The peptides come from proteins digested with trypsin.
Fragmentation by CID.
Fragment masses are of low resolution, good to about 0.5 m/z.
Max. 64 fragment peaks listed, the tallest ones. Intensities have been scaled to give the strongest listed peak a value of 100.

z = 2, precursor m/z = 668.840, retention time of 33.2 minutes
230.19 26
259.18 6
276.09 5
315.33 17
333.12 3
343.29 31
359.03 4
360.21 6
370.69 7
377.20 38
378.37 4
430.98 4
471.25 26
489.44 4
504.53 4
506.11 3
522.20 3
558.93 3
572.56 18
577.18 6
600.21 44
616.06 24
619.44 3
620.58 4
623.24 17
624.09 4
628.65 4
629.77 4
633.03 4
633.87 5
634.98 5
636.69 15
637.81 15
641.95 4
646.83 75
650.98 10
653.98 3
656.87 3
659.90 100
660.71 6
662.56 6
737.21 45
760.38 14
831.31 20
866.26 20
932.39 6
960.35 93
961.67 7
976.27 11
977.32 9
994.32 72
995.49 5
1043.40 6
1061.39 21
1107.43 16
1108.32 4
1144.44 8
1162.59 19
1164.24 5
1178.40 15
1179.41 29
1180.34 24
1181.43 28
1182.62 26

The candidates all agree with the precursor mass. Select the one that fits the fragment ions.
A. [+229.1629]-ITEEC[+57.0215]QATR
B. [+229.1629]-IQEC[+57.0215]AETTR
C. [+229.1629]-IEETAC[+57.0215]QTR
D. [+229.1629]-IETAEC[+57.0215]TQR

Option B. Count of matched b and y ions: 6 for A, 15 for B, 6 for C and 3 for D.

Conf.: 0.99
Annotated peaks: 276.09 y2 | 377.20 y3 | 506.11 y4 | 577.18 y5 | 737.21 y6 | 866.26 y7 | 994.32 y8 | 343.29 b1 | 471.25 b2 | 600.21 b3 | 760.38 b4 | 831.31 b5 | 960.35 b6 | 1061.39 b7 | 1162.59 b8 | 359.03 y3-H2O | 976.27 y8-H2O | 1043.40 b7-H2O | 1144.44 b8-H2O | 932.39 a6 | 659.90 p-H2O++ | 378.37 y3 iso1 | 995.49 y8 iso1